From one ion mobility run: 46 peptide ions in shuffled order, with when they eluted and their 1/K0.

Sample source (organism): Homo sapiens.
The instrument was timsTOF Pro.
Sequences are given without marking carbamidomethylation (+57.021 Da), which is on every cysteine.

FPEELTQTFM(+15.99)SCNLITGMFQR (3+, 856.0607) RT 99.7 min; 1/K0 = 1.057
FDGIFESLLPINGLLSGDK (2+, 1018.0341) RT 108.3 min; 1/K0 = 1.208
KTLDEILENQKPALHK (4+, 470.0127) RT 41.6 min; 1/K0 = 0.772
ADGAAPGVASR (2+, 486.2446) RT 17.1 min; 1/K0 = 0.823
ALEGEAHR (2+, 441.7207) RT 0.5 min; 1/K0 = 0.810
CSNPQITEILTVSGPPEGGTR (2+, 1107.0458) RT 68.8 min; 1/K0 = 1.233
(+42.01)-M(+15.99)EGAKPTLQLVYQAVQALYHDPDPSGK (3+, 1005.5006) RT 102.5 min; 1/K0 = 1.219
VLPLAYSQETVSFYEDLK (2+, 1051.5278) RT 87.8 min; 1/K0 = 1.218
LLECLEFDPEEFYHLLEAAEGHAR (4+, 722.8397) RT 104.8 min; 1/K0 = 0.941
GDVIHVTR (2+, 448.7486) RT 21.0 min; 1/K0 = 0.818
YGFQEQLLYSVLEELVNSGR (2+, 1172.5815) RT 112.2 min; 1/K0 = 1.279
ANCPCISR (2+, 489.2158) RT 18.8 min; 1/K0 = 0.811
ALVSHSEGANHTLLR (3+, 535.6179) RT 27.1 min; 1/K0 = 0.866
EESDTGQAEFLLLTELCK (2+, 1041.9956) RT 90.8 min; 1/K0 = 1.217
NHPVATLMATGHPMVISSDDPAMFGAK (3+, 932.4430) RT 65.7 min; 1/K0 = 1.032
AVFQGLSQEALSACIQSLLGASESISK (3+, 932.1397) RT 106.5 min; 1/K0 = 1.119
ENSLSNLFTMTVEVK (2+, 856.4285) RT 86.8 min; 1/K0 = 1.134
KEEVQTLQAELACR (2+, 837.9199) RT 44.0 min; 1/K0 = 1.072
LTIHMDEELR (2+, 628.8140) RT 45.9 min; 1/K0 = 0.960
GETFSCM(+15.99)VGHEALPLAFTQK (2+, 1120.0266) RT 64.6 min; 1/K0 = 1.284
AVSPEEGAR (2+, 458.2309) RT 13.2 min; 1/K0 = 0.790
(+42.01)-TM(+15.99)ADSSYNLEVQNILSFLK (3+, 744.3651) RT 95.2 min; 1/K0 = 0.920
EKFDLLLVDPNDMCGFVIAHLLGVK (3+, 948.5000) RT 107.9 min; 1/K0 = 1.153
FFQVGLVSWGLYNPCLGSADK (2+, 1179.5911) RT 99.9 min; 1/K0 = 1.284
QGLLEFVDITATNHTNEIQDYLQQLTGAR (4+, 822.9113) RT 105.3 min; 1/K0 = 1.028
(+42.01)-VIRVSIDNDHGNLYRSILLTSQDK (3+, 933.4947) RT 110.9 min; 1/K0 = 1.130
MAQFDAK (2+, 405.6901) RT 21.7 min; 1/K0 = 0.765
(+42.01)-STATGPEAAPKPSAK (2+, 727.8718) RT 25.8 min; 1/K0 = 1.053
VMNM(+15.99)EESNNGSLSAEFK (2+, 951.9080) RT 52.6 min; 1/K0 = 1.139
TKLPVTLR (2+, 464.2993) RT 34.2 min; 1/K0 = 0.835
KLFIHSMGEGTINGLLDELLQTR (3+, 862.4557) RT 97.0 min; 1/K0 = 1.000
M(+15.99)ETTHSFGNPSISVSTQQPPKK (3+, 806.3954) RT 35.4 min; 1/K0 = 1.050
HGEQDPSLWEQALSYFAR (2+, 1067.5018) RT 95.5 min; 1/K0 = 1.205
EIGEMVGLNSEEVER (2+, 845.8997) RT 56.3 min; 1/K0 = 1.077
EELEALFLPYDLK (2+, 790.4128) RT 93.6 min; 1/K0 = 1.070
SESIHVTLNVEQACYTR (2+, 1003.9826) RT 51.8 min; 1/K0 = 1.175
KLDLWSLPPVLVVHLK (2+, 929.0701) RT 91.0 min; 1/K0 = 1.183
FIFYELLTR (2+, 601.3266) RT 88.2 min; 1/K0 = 0.941
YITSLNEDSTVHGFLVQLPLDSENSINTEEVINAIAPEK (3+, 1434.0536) RT 103.1 min; 1/K0 = 1.242
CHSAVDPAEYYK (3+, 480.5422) RT 33.5 min; 1/K0 = 0.806
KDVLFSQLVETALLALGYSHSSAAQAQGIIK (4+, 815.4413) RT 108.1 min; 1/K0 = 1.048
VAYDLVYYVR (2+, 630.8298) RT 65.8 min; 1/K0 = 0.982
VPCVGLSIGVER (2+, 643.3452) RT 57.9 min; 1/K0 = 0.937
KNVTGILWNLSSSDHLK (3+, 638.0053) RT 58.3 min; 1/K0 = 0.931
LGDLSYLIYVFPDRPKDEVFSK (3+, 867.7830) RT 88.2 min; 1/K0 = 1.025
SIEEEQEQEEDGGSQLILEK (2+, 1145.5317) RT 52.1 min; 1/K0 = 1.222